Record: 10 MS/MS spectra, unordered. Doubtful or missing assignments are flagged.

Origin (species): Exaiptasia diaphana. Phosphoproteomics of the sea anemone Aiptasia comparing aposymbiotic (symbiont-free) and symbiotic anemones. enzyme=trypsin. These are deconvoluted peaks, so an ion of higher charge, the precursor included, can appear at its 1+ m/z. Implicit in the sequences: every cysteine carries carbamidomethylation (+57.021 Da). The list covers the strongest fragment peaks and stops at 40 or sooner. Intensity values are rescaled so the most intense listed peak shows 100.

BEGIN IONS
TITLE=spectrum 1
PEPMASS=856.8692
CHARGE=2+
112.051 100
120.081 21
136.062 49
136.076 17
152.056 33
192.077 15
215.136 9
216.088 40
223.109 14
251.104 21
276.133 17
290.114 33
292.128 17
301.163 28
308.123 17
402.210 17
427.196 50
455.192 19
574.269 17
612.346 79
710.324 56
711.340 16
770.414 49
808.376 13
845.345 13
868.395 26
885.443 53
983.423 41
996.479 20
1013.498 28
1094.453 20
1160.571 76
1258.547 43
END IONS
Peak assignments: {"120.081": "imm(F)", "136.076": "imm(Y)", "223.109": "a2+", "251.104": "b2+", "276.133": "internal-FQ", "290.114": "b3-H2O+", "292.128": "internal-SGF", "301.163": "y3-H3PO4+", "308.123": "b3+", "402.210": "y4-H3PO4+", "427.196": "a4+", "455.192": "b4+", "612.346": "y6-H3PO4+", "710.324": "y6+", "770.414": "y8-H3PO4+", "845.345": "b7+", "868.395": "y8+", "885.443": "y9-H3PO4+", "983.423": "y9+", "1013.498": "y10-H3PO4+", "1094.453": "y10-NH3+", "1160.571": "y11-H3PO4+", "1258.547": "y11+"}
Sequence: YSGFFQDGTPLTGS[+79.9663]R [95%] or YSGFFQDGTPLT[+79.9663]GSR [5%]
Modifications: phosphorylation on S14
Formula: C73H106N19O27P
Neutral mass: 1711.724 Da

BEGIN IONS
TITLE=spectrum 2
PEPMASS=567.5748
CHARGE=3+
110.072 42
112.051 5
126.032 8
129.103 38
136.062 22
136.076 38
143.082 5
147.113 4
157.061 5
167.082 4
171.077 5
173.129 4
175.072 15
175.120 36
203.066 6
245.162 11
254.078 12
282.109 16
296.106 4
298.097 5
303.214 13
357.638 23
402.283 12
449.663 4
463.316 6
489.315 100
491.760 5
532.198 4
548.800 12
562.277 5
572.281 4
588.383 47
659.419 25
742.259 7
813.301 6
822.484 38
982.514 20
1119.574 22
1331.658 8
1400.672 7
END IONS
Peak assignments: {"110.072": "imm(H)", "136.076": "imm(Y)", "175.072": "a2+", "175.120": "y1+", "203.066": "b2+", "245.162": "y4++", "298.097": "internal-HC", "303.214": "y2+", "402.283": "y3+", "489.315": "y4+", "491.760": "y8++", "532.198": "internal-HCYA", "588.383": "y5+", "659.419": "y6+", "822.484": "y7+", "982.514": "y8+", "1119.574": "y9+", "1331.658": "y11+", "1400.672": "y12-H3PO4+"}
Sequence: DSS[+79.9663]PDHCYAVSVKR [95%]
Modifications: phosphorylation on S3
Formula: C67H106N21O27PS
Protein match: SCP domain-containing protein (A0A913XJ03)
Protein's organism: Exaiptasia diaphana
Neutral mass: 1699.703 Da

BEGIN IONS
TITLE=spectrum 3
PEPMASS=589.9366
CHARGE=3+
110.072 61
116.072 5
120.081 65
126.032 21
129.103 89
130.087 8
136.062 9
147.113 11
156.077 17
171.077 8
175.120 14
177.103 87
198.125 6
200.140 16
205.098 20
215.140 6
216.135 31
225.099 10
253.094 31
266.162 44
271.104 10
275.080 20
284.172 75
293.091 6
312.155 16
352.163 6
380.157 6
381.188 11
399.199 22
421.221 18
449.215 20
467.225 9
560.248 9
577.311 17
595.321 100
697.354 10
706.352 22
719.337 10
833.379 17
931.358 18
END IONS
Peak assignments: {"110.072": "imm(H)", "120.081": "imm(F)", "129.103": "y1-H2O+", "130.087": "y1-NH3+", "147.113": "y1+", "177.103": "a2+", "198.125": "internal-KS-H2O", "205.098": "b2+", "216.135": "internal-KS", "225.099": "internal-DH-CO", "253.094": "internal-DH", "266.162": "y2-H2O+", "284.172": "y2+", "312.155": "internal-PVD", "352.163": "internal-VDH", "381.188": "y3-H2O+", "399.199": "y3+", "449.215": "internal-PVDH", "577.311": "y5-H2O+", "595.321": "y5+", "706.352": "y6-H2O+", "719.337": "b7-H3PO4+", "833.379": "b8-H3PO4+", "931.358": "b8+"}
Sequence: GFS[+79.9663]KSTENIEPVDHK [45%] or GFSKS[+79.9663]TENIEPVDHK [35%] or GFSKST[+79.9663]ENIEPVDHK [20%]
Protein match: SAM domain-containing protein (A0A913Y168)
Protein's organism: Exaiptasia diaphana
Neutral mass: 1766.788 Da

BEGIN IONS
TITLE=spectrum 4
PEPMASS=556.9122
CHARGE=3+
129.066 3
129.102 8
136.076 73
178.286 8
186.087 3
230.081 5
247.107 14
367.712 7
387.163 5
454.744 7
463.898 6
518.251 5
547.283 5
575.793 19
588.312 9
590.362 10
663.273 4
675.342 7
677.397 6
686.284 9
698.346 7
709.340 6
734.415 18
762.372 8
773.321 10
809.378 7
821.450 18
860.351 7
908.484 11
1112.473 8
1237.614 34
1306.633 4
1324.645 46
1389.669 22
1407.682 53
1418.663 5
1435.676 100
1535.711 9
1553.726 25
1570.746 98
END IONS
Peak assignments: {"136.076": "imm(Y)", "387.163": "y7++", "588.312": "y6-H3PO4+", "675.342": "y7-H3PO4+", "686.284": "y6+", "762.372": "y8-H3PO4+", "773.321": "y7+", "809.378": "b8+", "860.351": "y8+"}
Sequence: KYTSSGGQSSGSS[+79.9663]VTR [25%] or KYTSSGGQSSGS[+79.9663]SVTR [25%] or KYTSSGGQSSGSSVT[+79.9663]R [10%]
Neutral mass: 1667.715 Da

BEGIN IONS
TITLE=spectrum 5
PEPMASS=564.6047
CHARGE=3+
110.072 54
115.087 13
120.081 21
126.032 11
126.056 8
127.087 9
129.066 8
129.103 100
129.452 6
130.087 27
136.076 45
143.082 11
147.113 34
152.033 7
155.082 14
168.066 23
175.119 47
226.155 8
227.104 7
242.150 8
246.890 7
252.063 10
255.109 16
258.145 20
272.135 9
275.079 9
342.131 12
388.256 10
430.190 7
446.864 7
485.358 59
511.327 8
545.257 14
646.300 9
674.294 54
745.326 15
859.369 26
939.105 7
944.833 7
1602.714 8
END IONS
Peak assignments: {"129.103": "y1-H2O+", "130.087": "y1-NH3+", "147.113": "y1+", "255.109": "b2-NH3+", "258.145": "y2-NH3+", "272.135": "b2+", "388.256": "y3+", "430.190": "b7++", "545.257": "b4+", "646.300": "a5+", "674.294": "b5+", "745.326": "b6+", "859.369": "b7+"}
Sequence: DRLCEANTENTLQK [99%]
Modifications: only the fixed ones
Formula: C67H114N22O27S
Protein match: SUEL-type lectin domain-containing protein (A0A913XXZ4)
Protein's organism: Exaiptasia diaphana
Neutral mass: 1690.792 Da

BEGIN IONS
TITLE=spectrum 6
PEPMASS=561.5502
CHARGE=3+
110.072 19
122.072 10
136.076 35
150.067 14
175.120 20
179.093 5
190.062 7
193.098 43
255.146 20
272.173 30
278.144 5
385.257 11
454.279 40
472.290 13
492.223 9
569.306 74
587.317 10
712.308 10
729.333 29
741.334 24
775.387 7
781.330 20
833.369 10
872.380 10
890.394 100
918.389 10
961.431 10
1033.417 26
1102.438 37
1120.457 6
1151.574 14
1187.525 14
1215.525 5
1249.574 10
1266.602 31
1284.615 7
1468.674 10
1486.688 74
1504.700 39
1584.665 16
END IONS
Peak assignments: {"110.072": "imm(H)", "136.076": "imm(Y)", "175.120": "y1+", "193.098": "a2+", "255.146": "y2-NH3+", "272.173": "y2+", "385.257": "y3+", "454.279": "y4-H3PO4+", "492.223": "b4+", "569.306": "y5-H3PO4+", "712.308": "b6+", "781.330": "b7-H3PO4+", "918.389": "b8-H3PO4+", "1033.417": "b9-H3PO4+"}
Sequence: GYDRYGS[+79.9663]HDS[+79.9663]LPR [99%]
Modifications: phosphorylation on S7 and phosphorylation on S10
Formula: C65H97N21O28P2
Protein match: G-protein coupled receptors family 1 profile domain-containing protein (A0A913X7H3)
Protein's organism: Exaiptasia diaphana
Neutral mass: 1681.629 Da

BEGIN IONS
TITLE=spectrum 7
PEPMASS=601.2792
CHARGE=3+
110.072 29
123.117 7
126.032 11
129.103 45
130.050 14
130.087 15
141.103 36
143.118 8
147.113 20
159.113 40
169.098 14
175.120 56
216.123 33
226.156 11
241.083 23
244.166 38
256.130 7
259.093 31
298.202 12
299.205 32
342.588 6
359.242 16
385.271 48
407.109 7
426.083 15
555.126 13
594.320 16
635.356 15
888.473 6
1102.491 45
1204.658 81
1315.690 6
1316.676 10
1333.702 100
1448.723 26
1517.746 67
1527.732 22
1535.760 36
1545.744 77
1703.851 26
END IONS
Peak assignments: {"169.098": "b2-H3PO4+", "175.120": "y1+", "256.130": "b3-H3PO4+", "359.242": "y3+", "594.320": "y10-NH3++", "635.356": "y5+", "888.473": "y7-NH3+", "1204.658": "y10+", "1315.690": "y11-H2O+", "1316.676": "y11-NH3+", "1333.702": "y11+", "1448.723": "y12+", "1517.746": "y13-H2O+", "1535.760": "y13+"}
Sequence: S[+79.9663]VSDEGNKNRFEAIR [95%]
Modifications: phosphorylation on S1
Formula: C71H117N24O29P
Protein match: Cold shock domain-containing protein E1 (A0A913X5J5)
Protein's organism: Exaiptasia diaphana
Neutral mass: 1800.816 Da

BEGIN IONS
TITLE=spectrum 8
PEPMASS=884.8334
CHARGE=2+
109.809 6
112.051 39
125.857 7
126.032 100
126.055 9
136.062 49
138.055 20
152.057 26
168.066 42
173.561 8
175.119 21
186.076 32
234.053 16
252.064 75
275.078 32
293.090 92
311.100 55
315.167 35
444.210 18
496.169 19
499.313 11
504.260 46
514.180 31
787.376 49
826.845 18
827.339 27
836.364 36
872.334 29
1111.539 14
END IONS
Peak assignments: {"175.119": "y1+", "315.167": "b3+", "444.210": "b4+", "504.260": "y4+", "872.334": "y7+"}
Sequence: SNIENTS[+79.9663]ASNS[+79.9663]PTMR [45%] or SNIENT[+79.9663]SASNS[+79.9663]PTMR [30%] or SNIENT[+79.9663]SAS[+79.9663]NSPTMR [5%] or SNIENTS[+79.9663]AS[+79.9663]NSPTMR [5%]
Protein match: Retinoblastoma-like protein 1 (A0A913WS50)
Protein's organism: Exaiptasia diaphana
Neutral mass: 1767.652 Da

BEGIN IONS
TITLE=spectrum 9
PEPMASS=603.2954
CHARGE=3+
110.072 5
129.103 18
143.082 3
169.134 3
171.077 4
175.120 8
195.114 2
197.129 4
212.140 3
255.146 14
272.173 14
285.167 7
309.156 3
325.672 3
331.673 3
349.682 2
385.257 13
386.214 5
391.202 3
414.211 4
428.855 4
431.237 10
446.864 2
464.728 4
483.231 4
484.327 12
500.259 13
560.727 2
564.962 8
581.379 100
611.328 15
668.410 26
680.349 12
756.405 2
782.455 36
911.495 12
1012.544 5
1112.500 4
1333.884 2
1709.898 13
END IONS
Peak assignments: {"169.134": "internal-PV-CO", "175.120": "y1+", "197.129": "internal-PV", "255.146": "y2-NH3+", "272.173": "y2+", "285.167": "b2+", "349.682": "b6-H3PO4++", "385.257": "y3+", "386.214": "a3+", "414.211": "b3+", "464.728": "b8-H3PO4++", "483.231": "b4-H3PO4+", "484.327": "y4+", "581.379": "y5+", "611.328": "b5-H3PO4+", "668.410": "y6+", "782.455": "y7+", "911.495": "y8+", "1012.544": "y9+"}
Sequence: RQES[+79.9663]KSTENSPVLPR [95%]
Modifications: phosphorylation on S4
Formula: C71H123N24O29P
Protein match: Ral guanine nucleotide dissociation stimulator-like 1 (A0A913XMK7)
Protein's organism: Exaiptasia diaphana
Neutral mass: 1806.864 Da

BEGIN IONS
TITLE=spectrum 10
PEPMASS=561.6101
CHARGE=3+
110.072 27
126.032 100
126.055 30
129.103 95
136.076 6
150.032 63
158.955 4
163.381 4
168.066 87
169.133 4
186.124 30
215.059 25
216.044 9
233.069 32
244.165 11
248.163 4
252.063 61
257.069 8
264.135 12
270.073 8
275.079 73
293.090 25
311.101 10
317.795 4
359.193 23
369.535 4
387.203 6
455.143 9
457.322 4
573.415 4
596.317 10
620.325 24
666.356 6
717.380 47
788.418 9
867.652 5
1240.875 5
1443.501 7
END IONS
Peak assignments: {"129.103": "y1-H2O+", "136.076": "imm(Y)", "186.124": "b2+", "248.163": "y2+", "359.193": "y7++", "620.325": "y6+", "717.380": "y7+", "788.418": "y8+"}
Sequence: GKS[+79.9663]PPGYKAPPTSSTK [75%] or GKSPPGY[+79.9663]KAPPTSSTK [15%]
Protein match: peptidylprolyl isomerase (A0A913YA60)
Protein's organism: Exaiptasia diaphana
Neutral mass: 1681.808 Da